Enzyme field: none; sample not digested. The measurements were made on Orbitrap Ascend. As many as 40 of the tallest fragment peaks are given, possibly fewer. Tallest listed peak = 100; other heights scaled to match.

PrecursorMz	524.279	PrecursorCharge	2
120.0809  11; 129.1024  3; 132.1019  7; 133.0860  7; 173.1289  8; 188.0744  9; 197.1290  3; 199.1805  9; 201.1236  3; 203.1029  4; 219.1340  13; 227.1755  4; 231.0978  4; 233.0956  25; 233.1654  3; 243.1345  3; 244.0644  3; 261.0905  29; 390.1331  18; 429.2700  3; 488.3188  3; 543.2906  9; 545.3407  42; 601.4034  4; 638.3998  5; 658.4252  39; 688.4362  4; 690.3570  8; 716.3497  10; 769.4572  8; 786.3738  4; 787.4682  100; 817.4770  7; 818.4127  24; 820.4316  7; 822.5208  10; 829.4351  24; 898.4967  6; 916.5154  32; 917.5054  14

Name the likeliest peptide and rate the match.
  MEEIGRISI, high

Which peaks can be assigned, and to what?
132.1019 y1 | 201.1236 y2-H2O | 219.1340 y2 | 233.0956 a2 | 243.1345 int(EI) | 261.0905 b2 | 390.1331 b3 | 488.3188 y4 | 545.3407 y5 | 658.4252 y6 | 769.4572 y7-H2O | 787.4682 y7 | 898.4967 y8-H2O | 916.5154 y8

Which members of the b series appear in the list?
b2 and b3.